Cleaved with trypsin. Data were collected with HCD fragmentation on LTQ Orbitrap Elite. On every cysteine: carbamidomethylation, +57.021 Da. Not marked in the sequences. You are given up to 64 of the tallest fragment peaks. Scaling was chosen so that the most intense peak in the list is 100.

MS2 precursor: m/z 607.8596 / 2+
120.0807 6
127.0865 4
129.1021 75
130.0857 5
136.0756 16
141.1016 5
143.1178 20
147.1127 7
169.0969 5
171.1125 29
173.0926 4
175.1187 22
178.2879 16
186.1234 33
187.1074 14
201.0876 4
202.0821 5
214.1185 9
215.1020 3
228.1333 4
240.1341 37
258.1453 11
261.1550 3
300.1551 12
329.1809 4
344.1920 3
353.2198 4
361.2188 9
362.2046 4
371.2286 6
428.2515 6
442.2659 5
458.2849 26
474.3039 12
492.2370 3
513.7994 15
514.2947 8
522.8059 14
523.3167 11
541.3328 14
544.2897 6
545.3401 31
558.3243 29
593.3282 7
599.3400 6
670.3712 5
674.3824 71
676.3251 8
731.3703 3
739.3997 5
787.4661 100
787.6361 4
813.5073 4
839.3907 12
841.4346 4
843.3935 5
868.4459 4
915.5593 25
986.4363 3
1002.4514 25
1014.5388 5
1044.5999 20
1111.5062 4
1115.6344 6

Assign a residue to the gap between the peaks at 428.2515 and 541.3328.
The gap comes to 113.0813. The residue that fits is leucine or isoleucine (L/I), residue mass 113.0841.

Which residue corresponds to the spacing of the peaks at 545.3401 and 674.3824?
Delta = 129.0423; match: glutamate (E) (residue mass 129.0426).

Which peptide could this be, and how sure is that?
  VAEKLEALSVR: firm

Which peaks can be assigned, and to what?
175.12 is y1, 361.22 is y3, 474.30 is y4, 545.34 is y5, 674.38 is y6, 787.47 is y7, 915.56 is y8, 458.28 is y8++, 1044.60 is y9, 522.81 is y9++, 1115.63 is y10, 558.32 is y10++, 171.11 is b2, 300.16 is b3, 428.25 is b4, 541.33 is b5, 670.37 is b6, 344.19 is y3-NH3, 329.18 is y6-NH3++, 513.80 is y9-H2O++, 514.29 is y9-NH3++, 362.20 is b7-H2O++, 143.12 is a2, 599.34 is precursor-NH3++, 169.10 is int(SV-H2O), 173.09 is int(AE-CO), 187.11 is int(SV), 201.09 is int(AE), 240.13 is int(EK-H2O), 258.15 is int(EK), 353.22 is int(EKL-H2O), 371.23 is int(EKL), 442.27 is int(AEKL)